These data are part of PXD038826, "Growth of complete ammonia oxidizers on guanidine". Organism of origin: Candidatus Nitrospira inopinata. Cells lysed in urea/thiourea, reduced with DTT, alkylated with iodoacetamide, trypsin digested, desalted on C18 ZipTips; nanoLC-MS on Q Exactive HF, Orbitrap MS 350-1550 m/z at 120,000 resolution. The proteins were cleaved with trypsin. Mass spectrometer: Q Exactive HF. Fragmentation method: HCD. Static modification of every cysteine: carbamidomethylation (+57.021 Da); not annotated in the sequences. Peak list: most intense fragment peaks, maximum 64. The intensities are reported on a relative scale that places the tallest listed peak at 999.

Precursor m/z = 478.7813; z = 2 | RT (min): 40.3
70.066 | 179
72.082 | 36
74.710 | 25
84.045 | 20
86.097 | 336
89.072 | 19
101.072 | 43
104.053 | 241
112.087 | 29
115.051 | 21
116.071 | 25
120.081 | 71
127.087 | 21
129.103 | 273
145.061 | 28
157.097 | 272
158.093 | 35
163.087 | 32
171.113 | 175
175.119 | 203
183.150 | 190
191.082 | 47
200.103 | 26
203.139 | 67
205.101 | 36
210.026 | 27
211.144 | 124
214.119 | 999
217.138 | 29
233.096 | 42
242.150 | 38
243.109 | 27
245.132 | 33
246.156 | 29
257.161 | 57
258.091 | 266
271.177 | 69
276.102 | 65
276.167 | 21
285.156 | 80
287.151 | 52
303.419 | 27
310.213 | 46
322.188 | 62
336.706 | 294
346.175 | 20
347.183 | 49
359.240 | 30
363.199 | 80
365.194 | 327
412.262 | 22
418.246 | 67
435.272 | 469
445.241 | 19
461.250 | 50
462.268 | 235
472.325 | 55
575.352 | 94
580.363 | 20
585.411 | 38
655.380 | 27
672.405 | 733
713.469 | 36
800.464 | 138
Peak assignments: [(70.07, "P immonium"), (72.08, "V immonium"), (86.10, "L/I immonium"), (112.09, "R-NH3 immonium"), (129.10, "a1"), (157.10, "b1"), (158.09, "y1-NH3"), (175.12, "y1"), (183.15, "int PI-CO"), (211.14, "int PI"), (214.12, "b2"), (257.16, "a3"), (276.17, "y2"), (285.16, "b3"), (310.21, "int PIV"), (336.71, "y6(2+)"), (346.18, "y3-NH3"), (363.20, "y3"), (445.24, "y4-NH3"), (462.27, "y4"), (575.35, "y5"), (655.38, "y6-NH3"), (672.41, "y6"), (800.46, "y8")]
Call: [Carbamyl]-LGAPIVSTR, 90%
PTMs: carbamylation on the N-terminus | Molecular formula: C41H73N13O13 | Monoisotopic mass: 955.5451 Da | Mass error: +3.1 ppm | Cleavages seen: 8 of 8 | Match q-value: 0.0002 | Protein match: Serine hydroxymethyltransferase (glyA, A0A0S4KQC5) | Location: 365-373 | Order not shown by the fragments: none